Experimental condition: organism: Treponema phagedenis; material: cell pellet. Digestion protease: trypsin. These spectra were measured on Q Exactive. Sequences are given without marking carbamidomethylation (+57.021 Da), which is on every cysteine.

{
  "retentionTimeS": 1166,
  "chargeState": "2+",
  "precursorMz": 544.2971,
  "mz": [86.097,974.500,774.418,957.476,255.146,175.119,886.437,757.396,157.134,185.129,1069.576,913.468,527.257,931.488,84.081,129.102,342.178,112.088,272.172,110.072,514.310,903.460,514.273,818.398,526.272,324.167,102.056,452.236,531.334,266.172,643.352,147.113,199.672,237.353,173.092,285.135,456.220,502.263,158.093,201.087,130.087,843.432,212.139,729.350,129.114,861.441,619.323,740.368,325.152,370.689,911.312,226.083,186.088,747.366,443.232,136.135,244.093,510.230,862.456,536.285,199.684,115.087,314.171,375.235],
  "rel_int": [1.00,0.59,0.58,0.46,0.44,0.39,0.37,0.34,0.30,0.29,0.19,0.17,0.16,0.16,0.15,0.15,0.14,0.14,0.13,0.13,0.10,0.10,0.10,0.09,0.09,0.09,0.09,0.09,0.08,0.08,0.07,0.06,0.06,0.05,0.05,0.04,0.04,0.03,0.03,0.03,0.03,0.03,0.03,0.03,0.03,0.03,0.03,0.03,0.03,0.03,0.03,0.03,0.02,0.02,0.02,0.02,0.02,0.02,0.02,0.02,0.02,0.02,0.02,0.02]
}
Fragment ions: imm. L/I = 86.097, imm. E = 102.056, imm. R-NH3 = 112.088, imm. R = 129.114, a2 = 157.134, y1-NH3 = 158.093, internal AE-CO = 173.092, y1 = 175.119, b2 = 185.129, internal AE = 201.087, internal EN-H2O = 226.083, internal EN = 244.093, y4²⁺ = 266.172, b3 = 314.171, y7-H2O²⁺ = 443.232, y7²⁺ = 452.236, y4-NH3 = 514.310, y4 = 531.334, y5-NH3 = 643.352, y6-NH3 = 757.396, y6 = 774.418, y7-NH3 = 886.437, y7 = 903.460, b8 = 913.468, y8-NH3 = 957.476, y8 = 974.500
Leading candidate: IAENESLRR
Reliability: almost certain
Alternatives: none
PTMs: none
Precursor error: +1.4 ppm
Explained intensity: 66%
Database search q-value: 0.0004
Protein: 2-aminoethylphosphonate--pyruvate transaminase (FUT82_08635, A0A0B7GPP9)
Residues: 238-246
Residues the ladder does not order: N4-E5, S6-R8